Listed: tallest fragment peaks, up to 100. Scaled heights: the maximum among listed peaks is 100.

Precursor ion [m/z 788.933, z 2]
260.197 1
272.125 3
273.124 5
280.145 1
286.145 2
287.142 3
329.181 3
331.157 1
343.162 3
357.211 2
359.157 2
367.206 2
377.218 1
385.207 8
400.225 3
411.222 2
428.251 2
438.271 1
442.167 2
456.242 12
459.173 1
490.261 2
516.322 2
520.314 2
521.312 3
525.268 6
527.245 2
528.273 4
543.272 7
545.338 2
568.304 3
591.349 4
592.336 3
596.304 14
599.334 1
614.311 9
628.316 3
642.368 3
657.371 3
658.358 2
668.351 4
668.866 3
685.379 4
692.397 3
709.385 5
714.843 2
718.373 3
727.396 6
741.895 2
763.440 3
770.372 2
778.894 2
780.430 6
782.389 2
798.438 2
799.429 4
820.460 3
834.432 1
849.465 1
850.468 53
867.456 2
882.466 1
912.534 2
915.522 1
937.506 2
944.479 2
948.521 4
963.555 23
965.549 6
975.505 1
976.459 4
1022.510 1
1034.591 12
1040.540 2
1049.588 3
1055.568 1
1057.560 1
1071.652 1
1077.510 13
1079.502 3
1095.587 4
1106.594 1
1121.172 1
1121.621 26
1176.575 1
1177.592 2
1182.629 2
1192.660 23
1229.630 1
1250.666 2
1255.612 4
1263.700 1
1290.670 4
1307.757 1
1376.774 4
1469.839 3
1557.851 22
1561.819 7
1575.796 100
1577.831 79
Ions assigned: 377.218 is y3; 591.349 is y4; 692.397 is y5; 850.468 is y7; 963.555 is y8; 1034.591 is y9; 1121.621 is y10; 1192.660 is y11; 1376.774 is y13; 272.125 is b3; 385.207 is b4; 456.242 is b5; 543.272 is b6; 614.311 is b7; 727.396 is b8; 798.438 is b9; 525.268 is b6-H2O; 596.304 is b7-H2O; 709.385 is b8-H2O; 867.456 is b10-H2O; 1182.629 is b12-H2O; 357.211 is a4; 428.251 is a5; 780.430 is parent-NH3²⁺
Peptide matches:
#1 AEALASAIASTK[hydroxyisobutyryl]VMK (fairly high)
Modifications: hydroxyisobutyrylation on K12
Chemical formula: C68H121N17O23S
Calculated mass: 1575.8542 Da
Cleavages seen: 11 of 14
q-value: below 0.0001
Taxon: Mus musculus
Precursor neutral mass: 1575.851 Da

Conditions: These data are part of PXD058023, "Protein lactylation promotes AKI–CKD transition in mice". Species: Mus musculus. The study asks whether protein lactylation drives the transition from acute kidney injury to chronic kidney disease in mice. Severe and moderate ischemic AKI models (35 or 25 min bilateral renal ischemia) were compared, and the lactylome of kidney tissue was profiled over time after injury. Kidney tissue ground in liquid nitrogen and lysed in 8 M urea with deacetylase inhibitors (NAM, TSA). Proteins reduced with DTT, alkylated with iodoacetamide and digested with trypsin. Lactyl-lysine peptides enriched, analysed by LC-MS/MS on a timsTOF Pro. Sample conditions: material: kidney. The digestion used trypsin. The mass spectrometer was timsTOF Pro. Fragment m/z values are singly charged equivalents where a charge could be assigned, and as recorded otherwise.